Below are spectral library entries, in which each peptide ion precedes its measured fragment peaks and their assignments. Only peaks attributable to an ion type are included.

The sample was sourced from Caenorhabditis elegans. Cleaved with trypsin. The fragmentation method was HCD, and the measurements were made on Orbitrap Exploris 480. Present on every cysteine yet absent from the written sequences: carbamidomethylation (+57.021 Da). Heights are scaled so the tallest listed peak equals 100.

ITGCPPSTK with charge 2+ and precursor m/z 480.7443
129.10/33 y1-H2O; 130.09/5 y1-NH3; 133.04/13 Imm-C(cam);
147.11/8 y1; 187.14/48 a2; 197.13/5 b2-H2O;
215.14/25 b2; 218.06/4 internal GC; 254.15/7 b3-H2O;
282.14/4 internal PPS; 319.11/5 internal TGC; 345.17/5 y6++;
432.25/6 y4; 511.29/9 y5-H2O; 529.30/100 y5;
689.32/7 y6; 746.35/67 y7; 829.39/4 y8-H2O;
847.39/60 y8
Chance of being right: 99%

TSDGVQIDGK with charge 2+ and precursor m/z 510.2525
129.10/28 y1-H2O; 147.11/14 y1; 161.09/100 a2;
171.08/31 b2-H2O; 189.09/61 b2; 204.13/38 y2;
286.10/19 b3-H2O; 319.16/36 y3; 432.25/29 y4;
543.28/22 y5-NH3; 560.30/33 y5; 716.39/50 y7;
831.42/89 y8; 918.45/27 y9
Chance of being right: 99%

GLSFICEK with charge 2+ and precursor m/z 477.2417
120.08/45 Imm-F; 129.10/25 y1-H2O; 130.09/18 y1-NH3;
143.12/100 a2; 147.11/28 y1; 171.11/29 b2;
436.18/29 y3; 549.27/32 y4; 696.33/13 y5;
783.37/51 y6
Chance of being right: 99%